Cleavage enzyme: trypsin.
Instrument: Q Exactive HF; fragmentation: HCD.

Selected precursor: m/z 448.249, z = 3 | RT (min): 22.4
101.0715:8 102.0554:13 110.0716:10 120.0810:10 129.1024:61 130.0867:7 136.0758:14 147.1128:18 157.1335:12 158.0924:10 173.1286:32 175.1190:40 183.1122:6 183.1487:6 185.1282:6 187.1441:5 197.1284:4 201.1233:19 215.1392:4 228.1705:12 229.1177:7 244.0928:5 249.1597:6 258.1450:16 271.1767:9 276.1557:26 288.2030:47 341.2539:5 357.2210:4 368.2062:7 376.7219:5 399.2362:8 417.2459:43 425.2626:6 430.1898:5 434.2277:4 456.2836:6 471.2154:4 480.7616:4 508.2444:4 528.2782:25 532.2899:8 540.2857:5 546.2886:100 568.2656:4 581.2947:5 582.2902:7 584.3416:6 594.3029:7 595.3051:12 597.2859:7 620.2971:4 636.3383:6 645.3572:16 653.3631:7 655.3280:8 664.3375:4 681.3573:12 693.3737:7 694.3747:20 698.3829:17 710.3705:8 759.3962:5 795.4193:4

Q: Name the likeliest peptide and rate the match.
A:
1) VKIDQNVEELR | 98%

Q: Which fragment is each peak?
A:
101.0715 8 imm. Q
102.0554 13 imm. E
110.0716 10 ?
120.0810 10 ?
129.1024 61 ?
130.0867 7 ?
136.0758 14 ?
147.1128 18 ?
157.1335 12 ?
158.0924 10 y1-NH3
173.1286 32 ?
175.1190 40 y1
183.1122 6 ?
183.1487 6 ?
185.1282 6 ?
187.1441 5 ?
197.1284 4 ?
201.1233 19 int(ID-CO)
215.1392 4 ?
228.1705 12 b2
229.1177 7 int(ID)
244.0928 5 int(DQ)
249.1597 6 ?
258.1450 16 ?
271.1767 9 y2-NH3
276.1557 26 ?
288.2030 47 y2
341.2539 5 b3
357.2210 4 ?
368.2062 7 ?
376.7219 5 ?
399.2362 8 y3-H2O
417.2459 43 y3
425.2626 6 ?
430.1898 5 ?
434.2277 4 ?
456.2836 6 b4
471.2154 4 ?
480.7616 4 ?
508.2444 4 ?
528.2782 25 y4-H2O
532.2899 8 ?
540.2857 5 ?
546.2886 100 y4
568.2656 4 ?
581.2947 5 ?
582.2902 7 ?
584.3416 6 b5
594.3029 7 ?
595.3051 12 ?
597.2859 7 ?
620.2971 4 ?
636.3383 6 ?
645.3572 16 y5
653.3631 7 ?
655.3280 8 ?
664.3375 4 ?
681.3573 12 b6-NH3
693.3737 7 ?
694.3747 20 ?
698.3829 17 b6
710.3705 8 ?
759.3962 5 y6
795.4193 4 ?